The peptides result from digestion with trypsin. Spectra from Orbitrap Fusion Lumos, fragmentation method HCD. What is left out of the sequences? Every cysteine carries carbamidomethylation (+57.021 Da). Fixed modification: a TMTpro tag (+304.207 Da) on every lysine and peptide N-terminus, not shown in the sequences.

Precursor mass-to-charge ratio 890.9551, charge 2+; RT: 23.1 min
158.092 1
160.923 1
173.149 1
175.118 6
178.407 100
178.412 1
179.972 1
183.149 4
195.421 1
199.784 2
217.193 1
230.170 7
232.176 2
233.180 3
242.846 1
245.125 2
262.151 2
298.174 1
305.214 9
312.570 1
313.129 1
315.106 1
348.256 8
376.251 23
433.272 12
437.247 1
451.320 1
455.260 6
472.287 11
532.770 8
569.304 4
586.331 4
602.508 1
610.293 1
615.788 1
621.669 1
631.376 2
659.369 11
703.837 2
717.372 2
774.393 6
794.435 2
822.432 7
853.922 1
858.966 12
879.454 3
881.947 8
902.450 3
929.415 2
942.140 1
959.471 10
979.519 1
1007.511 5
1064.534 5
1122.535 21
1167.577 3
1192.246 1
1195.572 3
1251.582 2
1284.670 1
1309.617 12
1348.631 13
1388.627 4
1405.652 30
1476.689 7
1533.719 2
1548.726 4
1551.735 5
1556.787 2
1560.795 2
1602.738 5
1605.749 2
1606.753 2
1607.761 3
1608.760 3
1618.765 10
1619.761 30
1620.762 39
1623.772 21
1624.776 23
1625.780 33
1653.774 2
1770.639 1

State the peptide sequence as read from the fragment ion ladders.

The precursor at m/z 890.9551, charge 2+, has a neutral mass of 1779.896 Da.

y ladder, starting at 19.018 for water plus a proton, read from the C-terminus:
y1 175.118: +156.100 = R
y2 262.151: +87.033 = S
y4 472.287: +210.136 = a gap that could be L/I + P
y5 586.331: +114.044 = N
y6 717.372: +131.041 = M
y7 774.393: +57.021 = G
y8 902.450: +128.057 = Q
y9 959.471: +57.021 = G
y10 1122.535: +163.064 = Y
y11 1251.582: +129.047 = E
y12 1348.631: +97.049 = P
y13 1405.652: +57.021 = G
From the final y ion to the full peptide (MH+): 375.25 = A with the terminal +304.21

b series read N-terminus first; origin at a proton (1.007):
b1 376.251: +375.244 = A with the terminal +304.21
b2 433.272: +57.021 = G
b4 659.369: +226.097 = a gap that could be E + P
b5 822.432: +163.063 = Y
b6 879.454: +57.022 = G
b7 1007.511: +128.057 = Q
b8 1064.534: +57.023 = G
b9 1195.572: +131.038 = M
b10 1309.617: +114.045 = N

That gives AGPEYGQGMN{210.136}SR; these steps do not settle the rest.

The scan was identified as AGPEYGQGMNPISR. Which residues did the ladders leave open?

Gap 210.136 -> PI (210.137)
Whole peptide: calculated 1779.890 Da, measured 1779.896.

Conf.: high
Ion assignments:
158.092 y1-NH3
175.118 y1
245.125 y2-NH3
262.151 y2
298.174 int PIS
305.214 cleaved tag
348.256 a1
376.251 b1
433.272 b2
455.260 y4-NH3
472.287 y4
569.304 y5-NH3
586.331 y5
631.376 a4
659.369 b4
717.372 y6
774.393 y7
794.435 a5
822.432 b5
879.454 b6
881.947 parent-H2O++
902.450 y8
959.471 y9
979.519 a7
1007.511 b7
1064.534 b8
1122.535 y10
1167.577 a9
1195.572 b9
1251.582 y11
1309.617 b10
1348.631 y12
1388.627 y13-NH3
1405.652 y13